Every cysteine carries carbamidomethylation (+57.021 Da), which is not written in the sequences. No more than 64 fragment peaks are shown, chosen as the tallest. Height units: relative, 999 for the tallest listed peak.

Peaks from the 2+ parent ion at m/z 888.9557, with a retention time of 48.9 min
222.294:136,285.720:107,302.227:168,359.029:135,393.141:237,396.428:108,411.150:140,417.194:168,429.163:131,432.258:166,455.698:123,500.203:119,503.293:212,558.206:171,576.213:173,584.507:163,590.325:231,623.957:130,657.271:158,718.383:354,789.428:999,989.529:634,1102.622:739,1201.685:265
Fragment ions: 432.26 (y4), 503.29 (y5), 590.33 (y6), 718.38 (y7), 789.43 (y8), 989.53 (y9), 1102.62 (y10), 1201.69 (y11), 576.21 (b5), 429.16 (b4-H2O), 558.21 (b5-H2O), 657.27 (b6-H2O), 417.19 (internal STEV)
Candidate: EESTEVLK(lac)AQSAGTVR [75%]

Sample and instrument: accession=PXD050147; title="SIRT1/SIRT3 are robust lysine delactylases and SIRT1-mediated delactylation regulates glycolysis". Biological source: Homo sapiens. Recorded for this sample: strain: HepG2; material: cells; health: hepatoblastoma; genotype: SIRT1 knockout; extract: lysine lactylation peptide enrichment (pan anti-Kla). The digesting enzyme was trypsin. MS instrument: Q Exactive HF | fragmentation: HCD.